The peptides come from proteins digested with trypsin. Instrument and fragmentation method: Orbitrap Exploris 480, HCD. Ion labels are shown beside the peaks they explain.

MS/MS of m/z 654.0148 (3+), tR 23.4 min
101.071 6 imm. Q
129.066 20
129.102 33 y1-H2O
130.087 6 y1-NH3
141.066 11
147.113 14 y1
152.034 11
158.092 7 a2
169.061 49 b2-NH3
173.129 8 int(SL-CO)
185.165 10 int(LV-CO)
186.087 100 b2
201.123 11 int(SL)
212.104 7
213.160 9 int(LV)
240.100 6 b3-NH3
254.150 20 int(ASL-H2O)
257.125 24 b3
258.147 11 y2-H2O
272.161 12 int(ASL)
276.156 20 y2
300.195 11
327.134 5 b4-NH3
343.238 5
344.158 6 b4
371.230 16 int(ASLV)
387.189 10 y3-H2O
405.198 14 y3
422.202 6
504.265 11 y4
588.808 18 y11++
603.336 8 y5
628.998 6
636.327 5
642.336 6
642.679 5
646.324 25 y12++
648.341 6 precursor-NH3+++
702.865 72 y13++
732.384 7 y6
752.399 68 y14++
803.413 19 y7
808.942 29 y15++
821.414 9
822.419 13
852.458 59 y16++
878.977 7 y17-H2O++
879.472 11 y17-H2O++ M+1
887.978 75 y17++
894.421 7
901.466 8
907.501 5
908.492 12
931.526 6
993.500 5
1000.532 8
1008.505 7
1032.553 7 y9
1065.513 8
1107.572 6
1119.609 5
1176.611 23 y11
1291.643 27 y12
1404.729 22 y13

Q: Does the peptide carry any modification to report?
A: Nope.

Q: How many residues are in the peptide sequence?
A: 19 residues long.

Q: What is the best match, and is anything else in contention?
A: GQASLVLDGSTKAEVVEEK
Assignment confidence: almost certain